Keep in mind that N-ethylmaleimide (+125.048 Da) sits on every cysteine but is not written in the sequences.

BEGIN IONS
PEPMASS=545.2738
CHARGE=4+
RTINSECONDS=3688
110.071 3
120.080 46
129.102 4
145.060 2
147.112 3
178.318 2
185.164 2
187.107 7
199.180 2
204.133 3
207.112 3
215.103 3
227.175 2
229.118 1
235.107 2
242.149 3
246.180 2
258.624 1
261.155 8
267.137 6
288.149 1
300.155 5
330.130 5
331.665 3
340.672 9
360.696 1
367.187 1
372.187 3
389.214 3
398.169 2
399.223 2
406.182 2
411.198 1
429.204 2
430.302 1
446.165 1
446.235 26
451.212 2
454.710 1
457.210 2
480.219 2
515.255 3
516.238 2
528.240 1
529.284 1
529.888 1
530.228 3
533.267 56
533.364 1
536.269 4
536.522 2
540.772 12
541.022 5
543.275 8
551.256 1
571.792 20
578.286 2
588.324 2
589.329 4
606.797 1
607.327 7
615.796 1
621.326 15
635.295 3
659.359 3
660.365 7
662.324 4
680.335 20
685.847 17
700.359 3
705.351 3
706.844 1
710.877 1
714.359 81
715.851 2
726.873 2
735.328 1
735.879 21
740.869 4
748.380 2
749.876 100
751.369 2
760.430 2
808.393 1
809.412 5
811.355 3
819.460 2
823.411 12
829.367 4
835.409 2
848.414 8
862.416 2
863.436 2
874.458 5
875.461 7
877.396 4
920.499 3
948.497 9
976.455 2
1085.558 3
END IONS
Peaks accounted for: y1 (147.112) | y2 (204.133) | y3 (261.155) | y4 (389.214) | y5 (446.235) | y6 (533.267) | y6++ (267.137) | y7 (680.335) | y7++ (340.672) | y8 (751.369) | y9 (808.393) | y13++ (615.796) | y15++ (715.851) | b2 (288.149) | b3 (451.212) | b5 (635.295) | b6 (748.380) | b7 (835.409) | b8 (948.497) | b9 (1085.558) | b9++ (543.275) | b10++ (571.792) | b11++ (621.326) | b12++ (685.847) | b13++ (714.359) | b14++ (749.876) | b15++ (823.411) | b16+++ (578.286) | y1-H2O (129.102) | y2-NH3 (187.107) | y4-NH3 (372.187) | y5-NH3 (429.204) | y6-H2O (515.255) | y6-NH3 (516.238) | y6-NH3++ (258.624) | y7-H2O (662.324) | y7-H2O++ (331.665) | y8-H2O++ (367.187) | y13-H2O++ (606.797) | y15-H2O++ (706.844) | b13-H2O++ (705.351) | b14-H2O++ (740.869) | a8 (920.499) | prec-H2O++++ (540.772) | prec-NH3++++ (541.022) | int(SG) (145.060) | int(FS-CO) (207.112) | int(VE) (229.118) | int(FS) (235.107) | immonium H (110.071) | immonium F (120.080)
Match: MRYPSLSIHGVEGAFSGQGGK (0.99)
Modified residues: none; Calculated monoisotopic mass: 2177.0688 Da; Explained intensity: 78%; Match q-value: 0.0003

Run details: Species in the dataset: Yarrowia lipolytica and Rhodotorula toruloides. Experimental condition: strain: IFO0880; material: cells; method: label-free data-dependent acquisition, Orbitrap Fusion Lumos. Protease: trypsin. The data were collected using HCD fragmentation.